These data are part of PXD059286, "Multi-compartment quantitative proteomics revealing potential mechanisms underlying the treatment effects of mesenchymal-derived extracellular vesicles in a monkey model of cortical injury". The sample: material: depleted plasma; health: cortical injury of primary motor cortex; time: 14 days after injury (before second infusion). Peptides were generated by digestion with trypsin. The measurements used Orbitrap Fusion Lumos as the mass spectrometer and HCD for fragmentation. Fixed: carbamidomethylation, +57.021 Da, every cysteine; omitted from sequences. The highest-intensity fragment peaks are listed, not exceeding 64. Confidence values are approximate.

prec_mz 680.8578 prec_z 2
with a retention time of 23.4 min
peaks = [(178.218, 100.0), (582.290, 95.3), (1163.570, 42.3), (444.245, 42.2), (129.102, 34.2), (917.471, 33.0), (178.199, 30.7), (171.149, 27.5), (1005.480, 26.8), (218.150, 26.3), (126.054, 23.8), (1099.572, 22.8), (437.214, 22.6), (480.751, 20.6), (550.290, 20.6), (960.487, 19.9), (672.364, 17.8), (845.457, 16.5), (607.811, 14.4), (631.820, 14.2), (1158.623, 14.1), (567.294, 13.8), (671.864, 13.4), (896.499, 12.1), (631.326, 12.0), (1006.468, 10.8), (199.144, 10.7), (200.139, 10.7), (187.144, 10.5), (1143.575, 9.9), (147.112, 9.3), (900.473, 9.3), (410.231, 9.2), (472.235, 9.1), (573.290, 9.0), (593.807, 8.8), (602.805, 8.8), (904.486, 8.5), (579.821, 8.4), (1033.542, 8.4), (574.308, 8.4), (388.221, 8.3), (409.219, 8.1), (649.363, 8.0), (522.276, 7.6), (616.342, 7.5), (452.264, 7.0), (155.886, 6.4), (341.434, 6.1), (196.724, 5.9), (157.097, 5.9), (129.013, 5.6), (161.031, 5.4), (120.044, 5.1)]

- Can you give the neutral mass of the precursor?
  1359.701 Da, which is the difference m/z − 1.00728 multiplied by 2.

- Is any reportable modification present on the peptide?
  No, none.

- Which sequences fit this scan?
  VGAKCCKLPEAK - almost certain

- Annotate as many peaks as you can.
  444.25	y4
129.10	a2
917.47	b8
1005.48	y8
218.15	y2
672.36	p-H2O^2 isotope
845.46	y7
607.81	b11^2
567.29	y9^2
671.86	p-H2O^2
631.33	y11^2
200.14	a3
1143.58	b10
147.11	y1
593.81	y10-H2O^2
602.81	y10^2
157.10	b2

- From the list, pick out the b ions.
  b2, b8, b10 and b11.

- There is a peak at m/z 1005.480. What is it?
  You are looking at y8 at m/z 1005.480, which corresponds to the last 8 residues (CCKLPEAK), charge 1+.

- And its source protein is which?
  Albumin (ALB, Q28522), residues 449 to 460; number of other genes with the same peptide: 1.